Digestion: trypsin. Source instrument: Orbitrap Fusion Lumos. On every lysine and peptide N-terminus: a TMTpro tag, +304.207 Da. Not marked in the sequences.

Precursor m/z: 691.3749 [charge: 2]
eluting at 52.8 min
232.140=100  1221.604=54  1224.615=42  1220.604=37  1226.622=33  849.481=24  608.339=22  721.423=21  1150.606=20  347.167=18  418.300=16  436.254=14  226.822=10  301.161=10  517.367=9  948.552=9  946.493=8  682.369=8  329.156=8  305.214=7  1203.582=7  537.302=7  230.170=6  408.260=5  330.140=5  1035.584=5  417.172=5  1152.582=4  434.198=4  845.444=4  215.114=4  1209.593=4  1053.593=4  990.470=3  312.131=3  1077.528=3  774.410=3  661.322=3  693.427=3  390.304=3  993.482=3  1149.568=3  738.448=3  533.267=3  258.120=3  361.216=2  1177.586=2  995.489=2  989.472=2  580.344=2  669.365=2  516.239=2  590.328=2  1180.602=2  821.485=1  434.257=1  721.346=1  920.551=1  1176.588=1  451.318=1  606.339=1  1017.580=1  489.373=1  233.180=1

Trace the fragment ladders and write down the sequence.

Charge 2+ and m/z 691.3749 put the neutral mass of the precursor at 1380.735 Da.

Here is the y series, read from the C-terminus and starting from water plus a proton (19.018):
y2 232.140: +213.122 = a gap (could be G + R, or N + V, in either order)
y3 347.167: +115.027 = tentatively D
y4 434.198: +87.031 = S
y5 533.267: +99.069 = V
y6 661.322: +128.055 = Q
y7 774.410: +113.088 = L/I
y8 845.444: +71.034 = A
y9 946.493: +101.049 = T
Subtracting the last y ion from MH+: 435.25 = M with the terminal +304.21

b fragments, read from the N-terminus, starting with one proton (1.007):
b1 436.254: +435.247 = M with the terminal +304.21
b2 537.302: +101.048 = T
b3 608.339: +71.037 = A
b4 721.423: +113.084 = L/I
b5 849.481: +128.058 = Q
b6 948.552: +99.071 = V
b7 1035.584: +87.032 = S
b8 1150.606: +115.022 = tentatively D
From the final b ion to the full peptide (MH+, water subtracted): 213.13 = a gap (could be G + R, or N + V, in either order)

These steps get as far as MTALQVS(115.022 Da)(213.122 Da), leaving the gaps open. L is written for L/I.

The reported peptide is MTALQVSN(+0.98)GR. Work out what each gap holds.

115.022 = N(+0.98) (calculated 115.027)
213.122 = GR (calculated 213.123)
Its calculated mass is 1380.736 Da, and the precursor gives 1380.735.

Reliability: high, 99%
Fragment ions:
ion	m/z
y2 +GR	232.14
y3 +N(+0.98)	347.17
y4 +S	434.20
y5 +V	533.27
y6 +Q	661.32
y7 +L	774.41
y8 +A	845.44
y9 +T	946.49
b1 +M	436.25
b2 +T	537.30
b3 +A	608.34
b4 +L	721.42
b5 +Q	849.48
b6 +V	948.55
b7 +S	1035.58
b8 +N(+0.98)	1150.61
y2-17	215.11
y3-18	329.16
y3-17	330.14
y4-17	417.17
y5-17	516.24
b3-18	590.33
b7-18	1017.58
a1	408.26
a3	580.34
a4	693.43
a5	821.49
a6	920.55
precursor-18^2+	682.37
intact tag	305.21